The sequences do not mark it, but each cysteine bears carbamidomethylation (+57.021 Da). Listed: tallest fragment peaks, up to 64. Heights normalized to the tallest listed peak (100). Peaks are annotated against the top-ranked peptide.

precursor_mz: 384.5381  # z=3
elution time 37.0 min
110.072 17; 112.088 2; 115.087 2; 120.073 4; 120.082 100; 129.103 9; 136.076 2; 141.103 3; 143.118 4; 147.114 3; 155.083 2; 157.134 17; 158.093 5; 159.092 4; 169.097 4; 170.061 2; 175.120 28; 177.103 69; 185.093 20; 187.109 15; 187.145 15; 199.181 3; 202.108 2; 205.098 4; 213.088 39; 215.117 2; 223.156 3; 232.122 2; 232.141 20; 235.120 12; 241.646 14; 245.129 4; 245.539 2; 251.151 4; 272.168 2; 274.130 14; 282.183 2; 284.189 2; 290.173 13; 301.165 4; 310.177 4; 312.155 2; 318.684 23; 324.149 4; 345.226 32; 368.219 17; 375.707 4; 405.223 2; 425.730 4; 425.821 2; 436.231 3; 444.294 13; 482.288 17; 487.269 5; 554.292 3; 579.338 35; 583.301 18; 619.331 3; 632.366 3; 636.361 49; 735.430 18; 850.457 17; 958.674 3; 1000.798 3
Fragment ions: y1 = 175.120; y2 = 232.141; y3 = 345.226; y4 = 482.288; y4^2 = 241.646; y5 = 579.338; y5^2 = 290.173; y6 = 636.361; y6^2 = 318.684; y7 = 735.430; y7^2 = 368.219; y8 = 850.457; y8^2 = 425.730; b2 = 205.098; y1-NH3 = 158.093; y2-NH3 = 215.117; y6-NH3 = 619.331; a2 = 177.103; GP internal = 155.083; PD-CO internal = 185.093; PD internal = 213.088; HI-CO internal = 223.156; PH internal = 235.120; FP internal = 245.129; HI internal = 251.151; PDV internal = 312.155; GPHI internal = 405.223; Imm-H = 110.072; Imm-R-NH3 = 112.088; Imm-F = 120.082
Candidate: GFPDVGPHIGR
Posterior probability: 99%
Alternatives: none close
PTMs: none
Molecular formula: C52H78N16O14
Precursor error: +3.6 ppm
Share of listed intensity explained: 76%
Precursor neutral mass: 1150.592 Da

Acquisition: Taxonomy: Homo sapiens. Fragmentation mode: HCD.